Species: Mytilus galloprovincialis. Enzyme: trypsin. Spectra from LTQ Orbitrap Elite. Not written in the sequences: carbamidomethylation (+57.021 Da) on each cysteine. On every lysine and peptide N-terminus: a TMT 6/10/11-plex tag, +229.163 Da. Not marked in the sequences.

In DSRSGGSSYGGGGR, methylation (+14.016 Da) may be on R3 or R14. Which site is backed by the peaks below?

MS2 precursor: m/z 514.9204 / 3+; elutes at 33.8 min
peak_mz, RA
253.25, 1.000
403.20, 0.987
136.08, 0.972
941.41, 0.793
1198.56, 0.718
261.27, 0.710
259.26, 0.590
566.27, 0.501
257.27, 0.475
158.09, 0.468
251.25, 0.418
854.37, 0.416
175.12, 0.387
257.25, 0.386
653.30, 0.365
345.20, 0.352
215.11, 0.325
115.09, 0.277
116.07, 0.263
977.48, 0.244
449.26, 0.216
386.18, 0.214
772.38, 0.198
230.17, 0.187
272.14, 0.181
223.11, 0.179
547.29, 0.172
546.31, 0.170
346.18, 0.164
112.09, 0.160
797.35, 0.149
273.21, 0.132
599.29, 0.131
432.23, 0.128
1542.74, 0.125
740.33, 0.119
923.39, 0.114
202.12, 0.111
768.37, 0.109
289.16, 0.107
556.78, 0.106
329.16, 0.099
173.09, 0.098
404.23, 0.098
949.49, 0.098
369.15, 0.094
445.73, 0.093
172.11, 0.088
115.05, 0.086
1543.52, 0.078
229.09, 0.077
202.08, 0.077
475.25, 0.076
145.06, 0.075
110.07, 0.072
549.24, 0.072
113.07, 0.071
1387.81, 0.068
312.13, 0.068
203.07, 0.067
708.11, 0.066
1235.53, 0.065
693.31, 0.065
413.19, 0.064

With the modification at R3, the peptide reads DSR[Methyl]SGGSSYGGGGR. Fits R3, not R14: y5 at 403.20, y6 at 566.27 and y11 at 941.41.

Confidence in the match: 0.90
What each peak is:
175.12	y1
289.16	y3
346.18	y4
403.20	y5
566.27	y6
653.30	y7
740.33	y8
797.35	y9
854.37	y10
941.41	y11
1198.56	y13
345.20	b1
432.23	b2
445.73	b7 2+
977.48	b8
599.29	b10 2+
158.09	y1-NH3
215.11	y2-NH3
272.14	y3-NH3
329.16	y4-NH3
386.18	y5-NH3
549.24	y6-NH3
923.39	y11-H2O
404.23	a2
949.49	a8
1542.74	precursor
115.05	int. GG
145.06	int. SG
202.08	int. SGG
229.09	int. GGGG
112.09	immonium R-NH3
136.08	immonium Y
230.17	cleaved tag